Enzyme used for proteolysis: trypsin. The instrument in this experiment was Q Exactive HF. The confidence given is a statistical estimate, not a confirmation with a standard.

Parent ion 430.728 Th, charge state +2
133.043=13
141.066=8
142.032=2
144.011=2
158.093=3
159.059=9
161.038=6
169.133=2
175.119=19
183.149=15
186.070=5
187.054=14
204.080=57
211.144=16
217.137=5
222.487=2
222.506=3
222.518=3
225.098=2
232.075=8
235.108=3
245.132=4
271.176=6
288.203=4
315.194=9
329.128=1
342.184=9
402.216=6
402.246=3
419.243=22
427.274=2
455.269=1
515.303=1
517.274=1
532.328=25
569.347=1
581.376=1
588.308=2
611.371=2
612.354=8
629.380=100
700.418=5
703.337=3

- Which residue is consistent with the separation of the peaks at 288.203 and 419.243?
  The gap amounts to 131.040; the matching residue is methionine (M) at residue mass 131.040.

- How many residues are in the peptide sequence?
  The peptide is 7 residues long.

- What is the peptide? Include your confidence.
  1) C[Carbamidomethyl]APLMLR [very strong, 99%]

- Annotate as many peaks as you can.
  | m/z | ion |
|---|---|
| 629.380 | y5 |
| 204.080 | a2 |
| 532.328 | y4 |
| 419.243 | y3 |
| 175.119 | y1 |
| 211.144 | internal PL |
| 183.149 | internal PL-CO |
| 133.043 | a1 |
| 342.184 | internal PLM |
| 315.194 | y5++ |
| 612.354 | y5-NH3 |
| 232.075 | b2 |
| 402.216 | y3-NH3 |
| 271.176 | y2-NH3 |
| 700.418 | y6 |
| 217.137 | internal LM-CO |
| 288.203 | y2 |
| 245.132 | internal LM |
| 158.093 | y1-NH3 |
| 455.269 | internal PLML |
| 329.128 | b3 |
| 515.303 | y4-NH3 |

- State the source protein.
  L-ascorbate peroxidase (KK1_022085, A0A151TN35), residues 32 to 38; the same sequence is also encoded elsewhere (other genes: 3).

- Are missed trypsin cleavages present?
  Zero.

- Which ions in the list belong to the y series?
  y1, y2, y3, y4, y5 and y6.